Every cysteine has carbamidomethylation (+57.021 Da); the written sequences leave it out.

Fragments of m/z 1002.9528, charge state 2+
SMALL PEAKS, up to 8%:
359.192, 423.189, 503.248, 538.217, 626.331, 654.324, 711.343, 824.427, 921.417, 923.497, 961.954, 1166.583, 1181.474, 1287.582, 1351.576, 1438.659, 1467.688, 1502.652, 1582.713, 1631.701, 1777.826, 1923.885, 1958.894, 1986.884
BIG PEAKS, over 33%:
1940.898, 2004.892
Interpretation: YPIEHGIIT[Formyl]NWDDM[Oxidation]EK
Conf.: about even, 40%
Also possible: other (about even, 60%)
Measured neutral mass: 2003.891 Da
Ions assigned: 423.189 -> y3, 538.217 -> y4, 1502.652 -> y12, 1631.701 -> y13, 921.417 -> y15++, 503.248 -> b4, 923.497 -> b8, 1166.583 -> b10, 1467.688 -> b12, 1582.713 -> b13, 359.192 -> y3-CH4SO, 1438.659 -> y12-CH4SO, 1777.826 -> y15-CH4SO, 2004.892 -> p

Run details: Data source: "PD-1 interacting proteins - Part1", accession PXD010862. Organism(s): Mus musculus. Experimental condition: material: CD4+ effector T cells; extract: Strep-Tactin affinity purification of PD-1 complexes. Proteolysis was carried out with trypsin. MS used: Orbitrap Fusion Lumos. Fragment peaks have been charge-reduced to 1+ wherever their charge could be determined.